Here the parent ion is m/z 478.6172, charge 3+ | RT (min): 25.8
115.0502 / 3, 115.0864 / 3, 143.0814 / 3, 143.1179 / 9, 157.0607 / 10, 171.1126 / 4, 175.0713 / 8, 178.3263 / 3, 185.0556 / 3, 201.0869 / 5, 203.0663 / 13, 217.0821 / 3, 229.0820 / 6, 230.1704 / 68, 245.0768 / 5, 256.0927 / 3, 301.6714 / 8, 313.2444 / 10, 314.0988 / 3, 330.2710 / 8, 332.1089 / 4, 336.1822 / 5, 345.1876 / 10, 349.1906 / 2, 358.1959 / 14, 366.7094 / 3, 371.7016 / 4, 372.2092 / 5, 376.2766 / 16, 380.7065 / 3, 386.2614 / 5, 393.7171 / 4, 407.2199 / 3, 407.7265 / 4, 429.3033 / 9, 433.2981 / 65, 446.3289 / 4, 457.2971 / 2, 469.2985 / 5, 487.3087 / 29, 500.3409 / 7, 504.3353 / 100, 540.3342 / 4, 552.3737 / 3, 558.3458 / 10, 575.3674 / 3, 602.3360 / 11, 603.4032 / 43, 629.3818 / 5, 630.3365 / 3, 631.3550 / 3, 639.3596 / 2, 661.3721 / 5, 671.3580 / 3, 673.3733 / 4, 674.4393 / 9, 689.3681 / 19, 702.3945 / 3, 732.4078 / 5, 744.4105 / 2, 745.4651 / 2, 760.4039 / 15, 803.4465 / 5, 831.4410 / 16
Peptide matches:
1. SDEK[TMT6plex]AAVAGK[TMT6plex] - 99%
Elemental formula: C56[13C]8H110N14[15N]2O20; Precursor error: +0.4 ppm; Cleavages seen: 8 of 9; Protein match: Large ribosomal subunit protein uL4 (RPL4, P36578); Order not fixed by the main ion series: S1-D2
Annotation: 115.0864 [internal AA-28] | 143.0814 [internal AA] | 143.1179 [internal AV-28] | 171.1126 [internal AV] | 175.0713 [a2] | 185.0556 [b2-18] | 203.0663 [b2] | 217.0821 [internal DE-28] | 230.1704 [intact tag] | 245.0768 [internal DE] | 314.0988 [b3-18] | 332.1089 [b3] | 336.1822 [b4-18^2] | 345.1876 [b4^2] | 371.7016 [b5-18^2] | 376.2766 [y1] | 380.7065 [b5^2] | 407.2199 [b6-18^2] | 429.3033 [internal K[TMT6plex]A] | 433.2981 [y2] | 487.3087 [y3-17] | 500.3409 [internal K[TMT6plex]AA] | 504.3353 [y3] | 540.3342 [internal EK[TMT6plex]A-18] | 558.3458 [internal EK[TMT6plex]A] | 602.3360 [internal DEK[TMT6plex]] | 603.4032 [y4] | 629.3818 [internal EK[TMT6plex]AA] | 661.3721 [a4] | 671.3580 [b4-18] | 673.3733 [internal DEK[TMT6plex]A] | 674.4393 [y5] | 689.3681 [b4] | 732.4078 [a5] | 760.4039 [b5] | 803.4465 [a6] | 831.4410 [b6]

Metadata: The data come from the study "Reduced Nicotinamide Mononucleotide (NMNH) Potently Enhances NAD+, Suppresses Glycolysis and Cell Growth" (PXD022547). The sample was prepared from Homo sapiens. Sample details: material: cultured cells. Protein cleavage by trypsin. Recorded with HCD fragmentation (instrument: Orbitrap Fusion Lumos).